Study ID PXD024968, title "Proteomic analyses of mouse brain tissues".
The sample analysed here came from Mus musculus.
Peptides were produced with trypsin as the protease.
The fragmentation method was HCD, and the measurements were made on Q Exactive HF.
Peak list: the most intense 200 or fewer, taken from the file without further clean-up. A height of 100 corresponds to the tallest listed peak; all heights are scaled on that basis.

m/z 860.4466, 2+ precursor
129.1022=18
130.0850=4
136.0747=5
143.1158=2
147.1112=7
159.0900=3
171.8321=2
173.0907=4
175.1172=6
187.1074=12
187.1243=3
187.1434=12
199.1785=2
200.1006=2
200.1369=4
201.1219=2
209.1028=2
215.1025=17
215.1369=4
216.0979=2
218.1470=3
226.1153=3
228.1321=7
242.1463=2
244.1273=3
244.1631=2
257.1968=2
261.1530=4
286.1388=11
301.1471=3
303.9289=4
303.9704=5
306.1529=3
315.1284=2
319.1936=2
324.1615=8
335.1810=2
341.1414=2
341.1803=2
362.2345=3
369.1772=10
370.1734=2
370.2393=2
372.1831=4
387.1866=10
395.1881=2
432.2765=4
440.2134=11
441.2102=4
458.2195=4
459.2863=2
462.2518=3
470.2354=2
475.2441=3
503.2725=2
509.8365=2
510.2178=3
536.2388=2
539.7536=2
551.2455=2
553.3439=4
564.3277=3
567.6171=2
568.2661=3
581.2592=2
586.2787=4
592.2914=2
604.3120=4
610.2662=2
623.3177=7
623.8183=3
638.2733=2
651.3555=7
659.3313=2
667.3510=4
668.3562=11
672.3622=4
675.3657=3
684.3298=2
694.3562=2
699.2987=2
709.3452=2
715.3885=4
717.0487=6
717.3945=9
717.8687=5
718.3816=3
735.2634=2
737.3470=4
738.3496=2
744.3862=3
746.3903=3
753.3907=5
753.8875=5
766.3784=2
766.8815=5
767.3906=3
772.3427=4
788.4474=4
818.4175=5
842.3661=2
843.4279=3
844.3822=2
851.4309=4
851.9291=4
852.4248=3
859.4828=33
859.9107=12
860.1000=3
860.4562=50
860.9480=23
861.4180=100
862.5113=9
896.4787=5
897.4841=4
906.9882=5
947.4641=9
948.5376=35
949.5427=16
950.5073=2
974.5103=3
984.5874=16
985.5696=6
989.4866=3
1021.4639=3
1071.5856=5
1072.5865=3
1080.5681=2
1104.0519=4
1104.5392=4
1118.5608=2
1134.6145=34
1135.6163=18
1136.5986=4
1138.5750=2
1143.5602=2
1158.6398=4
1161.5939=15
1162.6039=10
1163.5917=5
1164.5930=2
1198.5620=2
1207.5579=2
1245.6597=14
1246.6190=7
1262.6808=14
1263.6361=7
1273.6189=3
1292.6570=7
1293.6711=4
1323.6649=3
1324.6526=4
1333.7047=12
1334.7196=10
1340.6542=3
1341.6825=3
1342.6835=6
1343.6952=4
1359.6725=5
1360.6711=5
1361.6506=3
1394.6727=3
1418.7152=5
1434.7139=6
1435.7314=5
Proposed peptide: DVATAQWSPLSTTSKK (confidence 99%)
PTMs: none
Precursor mass error: -3.1 ppm
Explained intensity: 34%
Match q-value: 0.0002
Taxon: Mus musculus
Order taken from the database: D1-V2, S8-L10, S14-K15
Fragment assignments: y1-H2O (129.1022) | y1-NH3 (130.0850) | y1 (147.1112) | Imm-W (159.0900) | a2 (187.1074) | b2 (215.1025) | int. ATA-H2O (226.1153) | int. ATA (244.1273) | y2-H2O (257.1968) | b3 (286.1388) | int. TAQ (301.1471) | y3 (362.2345) | b4-H2O (369.1772) | int. ATAQ (372.1831) | b4 (387.1866) | b5-H2O (440.2134) | b5 (458.2195) | y5 (564.3277) | b6-H2O (568.2661) | b6 (586.2787) | y11-NH3²⁺ (623.3177) | y11-NH3²⁺ iso1 (623.8183) | y6 (651.3555) | y12²⁺ (667.3510) | y13²⁺ (717.8687) | y14-H2O²⁺ (744.3862) | y14²⁺ (753.3907) | y14²⁺ iso1 (753.8875) | b7 (772.3427) | b8-NH3 (842.3661) | prec-H2O²⁺ (851.4309) | prec-H2O²⁺ iso1 (851.9291) | prec-H2O²⁺ iso2 (852.4248) | y9 (948.5376) | y9 iso1 (949.5427) | y10 (1134.6145) | y10 iso1 (1135.6163) | y11-NH3 (1245.6597) | y11 (1262.6808) | y12 (1333.7047) | y12 iso1 (1334.7196) | b13-H2O (1340.6542)
Another precursor seems to contribute: SVHADAGVYTITLENK/2 at m/z 859.44, with y2 (261.1530) | b3 (324.1615) | b6 (581.2592) | b8 (737.3470) | y12 (1323.6649)